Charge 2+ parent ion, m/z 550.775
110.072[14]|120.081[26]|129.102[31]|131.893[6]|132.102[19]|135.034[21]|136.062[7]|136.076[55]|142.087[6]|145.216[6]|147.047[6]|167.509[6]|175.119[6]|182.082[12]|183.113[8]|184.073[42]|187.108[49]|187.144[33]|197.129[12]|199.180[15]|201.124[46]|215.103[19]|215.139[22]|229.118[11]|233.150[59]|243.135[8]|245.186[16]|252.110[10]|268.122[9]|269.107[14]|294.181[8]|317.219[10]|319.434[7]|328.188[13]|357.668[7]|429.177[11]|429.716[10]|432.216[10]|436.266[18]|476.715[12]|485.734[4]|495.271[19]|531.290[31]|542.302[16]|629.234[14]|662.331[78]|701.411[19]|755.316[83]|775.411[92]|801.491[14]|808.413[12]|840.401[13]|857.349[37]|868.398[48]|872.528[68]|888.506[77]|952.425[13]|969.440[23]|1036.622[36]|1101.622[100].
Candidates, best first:
1. MHDSVNALTL [0.90]
Mods: none | Molecular formula: C46H77N13O16S | Explained intensity: 21% | Backbone bonds with an ion: 4 of 9 | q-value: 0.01 | Protein: VPS35 endosomal protein-sorting factor-like (VPS35L, Q7Z3J2) | Neutral mass: 1099.535 Da | Order not shown by the fragments: M1-H2, D3-A7
Peak annotations: 110.07 [immonium H]; 132.10 [y1]; 215.14 [y2-H2O]; 233.15 [y2]; 269.11 [b2]; 476.72 [b9-NH3^2]; 755.32 [b7]; 840.40 [a8]; 868.40 [b8]; 952.43 [b9-NH3]; 969.44 [b9]

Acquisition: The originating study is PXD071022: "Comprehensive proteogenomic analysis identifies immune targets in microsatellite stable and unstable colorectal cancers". Sample species: Homo sapiens. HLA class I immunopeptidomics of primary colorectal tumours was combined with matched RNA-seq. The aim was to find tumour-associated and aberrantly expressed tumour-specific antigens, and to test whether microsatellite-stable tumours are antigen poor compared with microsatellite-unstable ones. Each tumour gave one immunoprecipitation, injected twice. Conditions of this sample: material: primary tumor tissue (colon); clinical group: colorectal adenocarcinoma; extract: HLA class I peptides (W6/32 immunoprecipitation). The peptides were analyzed without enzymatic digestion. The measurements were made on Orbitrap Ascend.